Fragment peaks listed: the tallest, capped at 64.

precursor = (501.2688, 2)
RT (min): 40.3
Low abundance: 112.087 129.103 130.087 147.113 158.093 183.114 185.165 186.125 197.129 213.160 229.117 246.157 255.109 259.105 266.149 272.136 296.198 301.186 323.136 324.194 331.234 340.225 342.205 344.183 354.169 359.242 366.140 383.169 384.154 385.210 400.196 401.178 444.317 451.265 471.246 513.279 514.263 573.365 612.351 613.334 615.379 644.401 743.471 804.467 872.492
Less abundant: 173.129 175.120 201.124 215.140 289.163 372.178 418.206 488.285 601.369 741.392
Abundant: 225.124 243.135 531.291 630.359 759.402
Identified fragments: y1 +R at 175.120 | y2 +N at 289.163 | y3 +E at 418.206 | y4 +I at 531.291 | y4²⁺ at 266.149 | y5 +V at 630.359 | y6 +E at 759.402 | y7 +I at 872.492 | b2 +[Acetyl]-SI at 243.135 | b3 +E at 372.178 | b4 +V at 471.246 | y1-NH3 at 158.093 | y2-NH3 at 272.136 | y3-H2O at 400.196 | y3-NH3 at 401.178 | y4-H2O at 513.279 | y4-NH3 at 514.263 | y5-H2O at 612.351 | y5-NH3 at 613.334 | y6-H2O at 741.392 | b2-H2O at 225.124 | b3-H2O at 354.169 | a2 at 215.140 | a3 at 344.183 | internal VI-CO at 185.165 | internal VI at 213.160 | internal IEV-H2O at 324.194 | internal IEV at 342.205 | immonium R-NH3 at 112.087
Candidates:
  [Acetyl]-SIEVIENR (confidence 99%)
Mods: acetylation on the N-terminus | Formula: C42H72N12O16 | Monoisotopic mass: 1000.5189 Da | Explained intensity: 80% | Protein: Nuclear autoantigenic sperm protein (NASP, P49321) | Protein's organism: Homo sapiens | Precursor neutral mass: 1000.523 Da | Stretches of unproven order: none

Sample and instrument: The sample originates from Homo sapiens. Digestion was done with trypsin. Fragmentation used: HCD.